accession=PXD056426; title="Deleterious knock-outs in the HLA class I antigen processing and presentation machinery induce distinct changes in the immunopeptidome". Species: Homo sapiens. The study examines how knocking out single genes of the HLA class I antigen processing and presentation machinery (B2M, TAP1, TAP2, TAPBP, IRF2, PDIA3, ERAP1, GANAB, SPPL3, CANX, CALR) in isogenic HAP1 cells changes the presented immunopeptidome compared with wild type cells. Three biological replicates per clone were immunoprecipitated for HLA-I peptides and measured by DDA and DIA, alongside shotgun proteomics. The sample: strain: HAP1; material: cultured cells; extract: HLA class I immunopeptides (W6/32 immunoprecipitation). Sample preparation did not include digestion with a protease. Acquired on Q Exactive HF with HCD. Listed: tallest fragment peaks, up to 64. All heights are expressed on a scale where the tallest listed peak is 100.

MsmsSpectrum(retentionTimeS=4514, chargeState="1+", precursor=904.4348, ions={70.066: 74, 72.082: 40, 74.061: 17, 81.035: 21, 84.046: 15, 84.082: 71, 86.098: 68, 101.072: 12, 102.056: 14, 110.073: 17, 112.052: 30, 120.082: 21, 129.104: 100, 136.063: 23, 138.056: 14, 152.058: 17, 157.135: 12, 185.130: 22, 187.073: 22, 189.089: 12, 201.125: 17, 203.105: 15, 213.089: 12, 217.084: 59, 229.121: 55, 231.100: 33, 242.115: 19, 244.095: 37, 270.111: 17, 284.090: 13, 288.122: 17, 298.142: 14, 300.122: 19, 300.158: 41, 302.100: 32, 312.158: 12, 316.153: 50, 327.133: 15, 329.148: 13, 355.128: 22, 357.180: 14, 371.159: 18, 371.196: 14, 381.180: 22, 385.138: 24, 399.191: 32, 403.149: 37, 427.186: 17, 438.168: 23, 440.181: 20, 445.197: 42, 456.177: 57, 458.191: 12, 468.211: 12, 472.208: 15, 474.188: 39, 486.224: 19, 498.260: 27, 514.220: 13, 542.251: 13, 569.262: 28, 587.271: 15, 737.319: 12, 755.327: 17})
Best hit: TEGDALDAL
Certainty: 98%
Modifications: none
Elemental formula: C37H61N9O17
Calculated mass: 903.4185 Da
Share of listed intensity explained: 34%
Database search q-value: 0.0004
Neutral mass: 903.428 Da
Residues the ladder does not order: T1-E2, D7-L9
Assignments: imm L/I at 86.10, b5-H2O at 456.18, y3-H2O at 300.16, b5 at 474.19, internal GDA at 244.10, b4 at 403.15, b2 at 231.10, internal EGD at 302.10, b6-H2O at 569.26, b4-H2O at 385.14, y2-H2O at 185.13, b3 at 288.12, b8-H2O at 755.33, a1 at 74.06, a2 at 203.11, imm E-H2O at 84.05, b6 at 587.27, imm E at 102.06, internal ALDA at 371.20, internal GDAL at 357.18, internal EGD-H2O at 284.09